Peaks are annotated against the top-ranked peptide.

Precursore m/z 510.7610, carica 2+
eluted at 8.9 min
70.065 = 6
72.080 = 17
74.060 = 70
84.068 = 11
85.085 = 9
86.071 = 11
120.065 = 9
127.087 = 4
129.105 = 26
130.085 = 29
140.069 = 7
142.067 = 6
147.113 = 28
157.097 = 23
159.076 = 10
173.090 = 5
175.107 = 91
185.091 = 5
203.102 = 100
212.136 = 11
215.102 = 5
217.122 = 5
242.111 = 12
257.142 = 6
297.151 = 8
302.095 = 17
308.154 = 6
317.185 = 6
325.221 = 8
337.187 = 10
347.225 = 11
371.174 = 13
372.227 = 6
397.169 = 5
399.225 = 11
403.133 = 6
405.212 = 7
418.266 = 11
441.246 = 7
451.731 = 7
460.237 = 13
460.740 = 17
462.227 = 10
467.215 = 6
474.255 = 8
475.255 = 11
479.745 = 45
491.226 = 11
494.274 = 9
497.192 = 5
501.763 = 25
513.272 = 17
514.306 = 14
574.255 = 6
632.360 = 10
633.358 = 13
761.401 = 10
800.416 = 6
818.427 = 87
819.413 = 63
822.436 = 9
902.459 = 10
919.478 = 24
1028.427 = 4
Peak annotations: {"y1 +K": 147.113, "y3 +SL": 347.225, "y4 +A": 418.266, "y6 +DV": 632.360, "y7 +E": 761.401, "y8 +G": 818.427, "y9 +T": 919.478, "y9²⁺": 460.237, "b2 +TT": 203.102, "y1-NH3": 130.085, "y8-H2O": 800.416, "y9-NH3²⁺": 451.731, "b2-H2O": 185.091, "b3-H2O": 242.111, "a1": 74.060, "a2": 175.107, "parent-H2O²⁺": 501.763, "TG internal": 159.076, "DV internal": 215.102, "GED internal": 302.095, "V immonium": 72.080}
Proposed peptide: TTGEDVASLK (99%)
Modified residues: none; Molecular formula: C42H73N11O18; Monoisotopic mass: 1019.5135 Da; Mass error: -5.9 ppm; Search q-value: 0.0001; Observed mass: 1019.507 Da; Residues the ladder does not order: D5-V6, S8-L9

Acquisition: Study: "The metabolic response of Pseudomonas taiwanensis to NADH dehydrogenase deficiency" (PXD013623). The analysed material came from Pseudomonas taiwanensis. The sample: strain: VLB120; material: cells. The digestion used trypsin. The spectra were recorded on 6550 iFunnel Q-TOF LC/MS.